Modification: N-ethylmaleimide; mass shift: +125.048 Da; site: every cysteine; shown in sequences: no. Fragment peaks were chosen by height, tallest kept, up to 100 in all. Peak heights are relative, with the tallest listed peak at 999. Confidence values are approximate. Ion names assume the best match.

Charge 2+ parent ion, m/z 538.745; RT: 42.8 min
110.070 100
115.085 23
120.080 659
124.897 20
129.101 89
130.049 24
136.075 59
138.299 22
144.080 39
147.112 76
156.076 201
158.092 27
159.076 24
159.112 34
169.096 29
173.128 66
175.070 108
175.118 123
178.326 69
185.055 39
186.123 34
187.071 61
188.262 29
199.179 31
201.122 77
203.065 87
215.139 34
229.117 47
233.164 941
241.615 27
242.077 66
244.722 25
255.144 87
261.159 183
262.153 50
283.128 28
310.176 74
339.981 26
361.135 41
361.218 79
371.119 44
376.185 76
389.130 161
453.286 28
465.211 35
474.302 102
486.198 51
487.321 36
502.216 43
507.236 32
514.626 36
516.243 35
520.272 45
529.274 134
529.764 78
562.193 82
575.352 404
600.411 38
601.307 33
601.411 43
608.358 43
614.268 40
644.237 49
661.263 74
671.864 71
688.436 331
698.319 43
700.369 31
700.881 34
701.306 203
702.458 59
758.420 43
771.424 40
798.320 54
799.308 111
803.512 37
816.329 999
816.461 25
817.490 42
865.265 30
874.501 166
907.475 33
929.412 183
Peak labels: y1 +H at 156.076; y2 +V at 255.144; y5 +NNM at 614.268; y6 +S at 701.306; y7 +D at 816.329; y8 +L at 929.412; y8^2+ at 465.211; b2 +FL at 261.159; b3 +D at 376.185; y7-H2O at 798.320; y7-NH3 at 799.308; a2 at 233.164; int. DS-CO at 175.070; int. DS-H2O at 185.055; int. LD-CO at 201.122; int. DS at 203.065; int. LD at 229.117; immonium H at 110.070; immonium F at 120.080
Rank 1: FLDSNNMVH
Confidence in the match: 99%
PTMs: none
Chemical formula: C46H69N13O15S
Monoisotopic mass: 1075.4757 Da
Backbone bonds with an ion: 6 of 8
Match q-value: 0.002
Stretches of unproven order: N5-M7

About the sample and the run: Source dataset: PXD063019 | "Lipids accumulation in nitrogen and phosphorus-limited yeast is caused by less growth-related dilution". Species in the dataset: Yarrowia lipolytica and Rhodotorula toruloides. Conditions of this sample: strain: IFO0880; material: cells; method: label-free data-dependent acquisition, Orbitrap Fusion Lumos. Protein cleavage by trypsin. Precursor fragmentation: HCD.